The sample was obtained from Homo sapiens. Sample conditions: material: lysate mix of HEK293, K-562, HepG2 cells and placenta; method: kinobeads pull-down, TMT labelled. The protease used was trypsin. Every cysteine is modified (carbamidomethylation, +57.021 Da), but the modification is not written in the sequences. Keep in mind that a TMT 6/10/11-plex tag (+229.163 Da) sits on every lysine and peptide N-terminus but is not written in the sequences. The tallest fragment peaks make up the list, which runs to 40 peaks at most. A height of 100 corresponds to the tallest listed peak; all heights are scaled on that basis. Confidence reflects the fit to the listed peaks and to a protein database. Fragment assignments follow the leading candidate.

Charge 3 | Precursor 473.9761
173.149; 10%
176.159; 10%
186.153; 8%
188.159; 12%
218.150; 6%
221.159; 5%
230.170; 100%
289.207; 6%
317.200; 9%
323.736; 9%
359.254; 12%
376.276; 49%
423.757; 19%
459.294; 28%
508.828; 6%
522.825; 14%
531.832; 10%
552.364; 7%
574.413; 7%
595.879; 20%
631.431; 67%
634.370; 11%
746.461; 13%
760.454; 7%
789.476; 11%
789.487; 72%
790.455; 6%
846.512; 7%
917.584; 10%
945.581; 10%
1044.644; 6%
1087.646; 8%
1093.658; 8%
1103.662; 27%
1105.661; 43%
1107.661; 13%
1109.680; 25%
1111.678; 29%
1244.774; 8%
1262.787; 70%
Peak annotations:
230.170 tag ion
289.207 a1
317.200 b1
376.276 y1
423.757 b4(2+)
522.825 b6(2+)
552.364 y6(2+)
574.413 y3
631.431 y4
746.461 y5
789.487 b3
846.512 b4
917.584 a5
945.581 b5
1044.644 b6
Candidate: SKN[+0.9840]GVVK
P(correct): 0.99
Formula: C55[13C]12H117N12[15N]3O17
Monoisotopic mass: 1418.9066 Da
Mass error: -0.1 ppm
Matched intensity: 50%
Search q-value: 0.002
From protein: Mitogen-activated protein kinase 9 (MAPK9, P45984)
Location: 367-373
Neutral mass: 1418.906 Da